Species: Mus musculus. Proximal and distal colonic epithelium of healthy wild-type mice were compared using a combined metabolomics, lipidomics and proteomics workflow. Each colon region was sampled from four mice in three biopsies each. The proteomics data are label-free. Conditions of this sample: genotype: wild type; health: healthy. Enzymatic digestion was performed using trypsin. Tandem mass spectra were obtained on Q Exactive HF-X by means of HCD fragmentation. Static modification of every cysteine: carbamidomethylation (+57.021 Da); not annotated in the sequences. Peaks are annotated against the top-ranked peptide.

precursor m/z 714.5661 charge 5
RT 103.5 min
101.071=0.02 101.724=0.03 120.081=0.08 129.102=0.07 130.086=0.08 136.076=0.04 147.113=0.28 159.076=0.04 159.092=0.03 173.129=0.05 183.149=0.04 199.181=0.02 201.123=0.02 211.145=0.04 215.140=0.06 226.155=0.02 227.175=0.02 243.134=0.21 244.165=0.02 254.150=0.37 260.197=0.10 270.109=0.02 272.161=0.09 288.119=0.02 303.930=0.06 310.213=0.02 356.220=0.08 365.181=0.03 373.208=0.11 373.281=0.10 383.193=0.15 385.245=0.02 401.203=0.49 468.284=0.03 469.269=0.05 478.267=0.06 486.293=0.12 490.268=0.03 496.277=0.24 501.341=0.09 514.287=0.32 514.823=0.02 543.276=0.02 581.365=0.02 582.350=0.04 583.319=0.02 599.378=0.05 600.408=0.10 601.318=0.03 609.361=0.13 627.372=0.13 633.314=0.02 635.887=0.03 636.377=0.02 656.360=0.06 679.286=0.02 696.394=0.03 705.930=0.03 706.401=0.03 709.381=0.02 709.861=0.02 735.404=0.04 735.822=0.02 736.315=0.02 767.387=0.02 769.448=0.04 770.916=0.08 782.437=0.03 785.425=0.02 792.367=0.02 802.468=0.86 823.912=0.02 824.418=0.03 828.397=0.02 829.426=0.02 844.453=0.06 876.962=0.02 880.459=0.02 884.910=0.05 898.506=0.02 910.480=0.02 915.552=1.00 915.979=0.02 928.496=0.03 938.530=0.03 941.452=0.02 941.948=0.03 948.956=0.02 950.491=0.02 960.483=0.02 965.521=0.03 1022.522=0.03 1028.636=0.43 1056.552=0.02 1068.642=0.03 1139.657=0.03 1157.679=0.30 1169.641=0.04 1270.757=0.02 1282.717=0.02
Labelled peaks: {"y15 3+": 514.287, "y1": 147.113, "y12 2+": 627.372, "y9 2+": 486.293, "y1-NH3": 130.086, "Imm-F": 120.081, "y15 2+": 770.916, "y1-H2O": 129.102, "y16 2+": 844.453, "b15 2+": 884.910, "y14 2+": 735.404, "Imm-Y": 136.076, "y7-NH3": 769.448, "y10": 1068.642, "b16 2+ M+1": 941.948, "b12 2+": 735.822, "y2-NH3": 201.123, "b13 2+": 792.367, "b16 2+": 941.452, "b11 2+": 679.286, "Imm-Q": 101.071}
Peptide candidates:
- YSQKYHDFGCALLANLFASEGQPGKVIEVQAK [90%]
Elemental formula: C161H246N42O48S
Theoretical neutral mass: 3567.7820 Da
Precursor error: +3.4 ppm
Backbone bonds with an ion: 11 of 31
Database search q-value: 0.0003
Measured neutral mass: 3567.794 Da
Residues the ladder does not order: Y1-A11, A14-N15, S19-E20, G21-Q22, G24-A31
Another precursor seems to contribute: GTIEILSDVQLIK (2+), giving b2 159.076, y2 260.197, b3 272.161, y3 373.281, b4 401.203, y4 501.341, y5 600.408, y7 802.468, b8 829.426, y8 915.552, b9 928.496, y9 1028.636, b10 1056.552, y10 1157.679, b11 1169.641, y11 1270.757